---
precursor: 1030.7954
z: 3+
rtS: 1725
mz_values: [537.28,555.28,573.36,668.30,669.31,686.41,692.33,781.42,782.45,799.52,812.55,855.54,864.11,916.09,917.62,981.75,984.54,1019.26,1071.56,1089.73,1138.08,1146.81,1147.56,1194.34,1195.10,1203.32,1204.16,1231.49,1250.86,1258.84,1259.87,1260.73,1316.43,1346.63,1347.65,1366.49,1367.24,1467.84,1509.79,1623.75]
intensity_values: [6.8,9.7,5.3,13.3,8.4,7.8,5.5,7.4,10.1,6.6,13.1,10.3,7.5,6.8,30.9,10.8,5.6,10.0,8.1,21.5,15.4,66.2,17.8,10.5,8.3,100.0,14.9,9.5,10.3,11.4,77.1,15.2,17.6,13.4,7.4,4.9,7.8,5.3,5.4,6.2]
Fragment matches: 692.33 is y6, 855.54 is y7, 984.54 is y8, 1071.56 is y9, 1231.49 is y10, 1346.63 is y11, 1509.79 is y12, 1623.75 is y13, 812.55 is y13^2, 917.62 is y15^2, 981.75 is y16^2, 1089.73 is y18^2, 1146.81 is y19^2, 1203.32 is y20^2, 1259.87 is y21^2, 1316.43 is y22^2, 573.36 is b5, 686.41 is b6, 799.52 is b7, 1467.84 is b13, 1194.34 is y20-H2O^2, 1250.86 is y21-H2O^2, 555.28 is b5-H2O, 668.30 is b6-H2O, 781.42 is b7-H2O, 864.11 is b15-H2O^2, 782.45 is b7-NH3 or b14-H2O^2, 1347.65 is y11+i
Call: ENDTLIINTDKPINYDC[+57.0215]SEYEEETGK [0.99]
PTMs: carbamidomethylation on C17
Chemical formula: C130H200N32O53S
Error: -0.5 ppm
Bond coverage: 15 of 25
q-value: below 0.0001
Source protein: UDP-N-acetylglucosamine 1-carboxyvinyltransferase (murA, A0AAC9QS47)
Protein positions: 67-92
Taxon: Eubacterium limosum
Residues the ladder does not order: E1-T4, T9-D10, P12-I13, E21-K26

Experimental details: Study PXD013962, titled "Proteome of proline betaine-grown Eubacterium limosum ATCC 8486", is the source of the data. Sample source (organism): Eubacterium limosum. Proteins were cut into peptides with trypsin. Spectrometer: Orbitrap Fusion. Fragment m/z values are accurate only to about 0.5.